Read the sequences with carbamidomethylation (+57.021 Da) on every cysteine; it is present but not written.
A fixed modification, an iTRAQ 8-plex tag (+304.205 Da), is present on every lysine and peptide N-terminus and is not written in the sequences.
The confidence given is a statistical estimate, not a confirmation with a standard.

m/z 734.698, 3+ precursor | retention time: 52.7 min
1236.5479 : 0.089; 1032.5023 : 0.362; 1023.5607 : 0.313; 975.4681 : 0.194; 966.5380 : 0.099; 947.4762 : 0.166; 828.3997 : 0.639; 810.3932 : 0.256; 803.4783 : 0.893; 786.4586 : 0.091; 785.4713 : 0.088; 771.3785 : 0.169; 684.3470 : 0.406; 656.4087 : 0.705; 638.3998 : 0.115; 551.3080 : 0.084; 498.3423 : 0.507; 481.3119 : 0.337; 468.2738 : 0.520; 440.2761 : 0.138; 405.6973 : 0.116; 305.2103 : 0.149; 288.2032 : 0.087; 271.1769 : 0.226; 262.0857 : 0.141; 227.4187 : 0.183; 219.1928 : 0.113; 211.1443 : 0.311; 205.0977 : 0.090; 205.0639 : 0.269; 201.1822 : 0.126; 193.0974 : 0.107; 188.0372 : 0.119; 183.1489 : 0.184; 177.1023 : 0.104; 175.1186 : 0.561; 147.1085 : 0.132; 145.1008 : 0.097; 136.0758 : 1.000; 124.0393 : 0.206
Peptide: YTDSGFGM[+15.9949]GYFGTPLIR
Conf.: 0.99
Molecular formula: C94[13C]7H148N23[15N]O29S
Theoretical neutral mass: 2201.0770 Da
Intensity explained: 89%
Source protein: Amine oxidase (LOC102169793, A0A452F378)
Organism: Capra hircus
Peak identities:
y1	175.12
y2	288.20
y4	498.34
y6	656.41
y7	803.48
y8	966.54
y9	1023.56
b1	468.27
b3	684.35
b4	771.38
b5	828.40
b6	975.47
b7	1032.50
b9	1236.55
y2-17	271.18
y4-17	481.31
y6-18	638.40
y7-18	785.47
y7-17	786.46
b2-18	551.31
b5-18	810.39
a1	440.28
a6	947.48
internal GF-28	177.10
internal PL-28	183.15
internal GM[+15.9949]	205.06
internal GF	205.10
internal PL	211.14
internal GM[+15.9949]G	262.09
immonium Y	136.08
tag ion	305.21

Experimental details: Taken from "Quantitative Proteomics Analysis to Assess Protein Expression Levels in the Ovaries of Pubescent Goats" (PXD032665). In terms of species, the sample is from Capra hircus. Experimental condition: strain: Anhui white goat; material: ovary; itraq mix: prepubertal and pubertal ovaries. Peptides were generated by digestion with trypsin. Instrument | Q Exactive HF.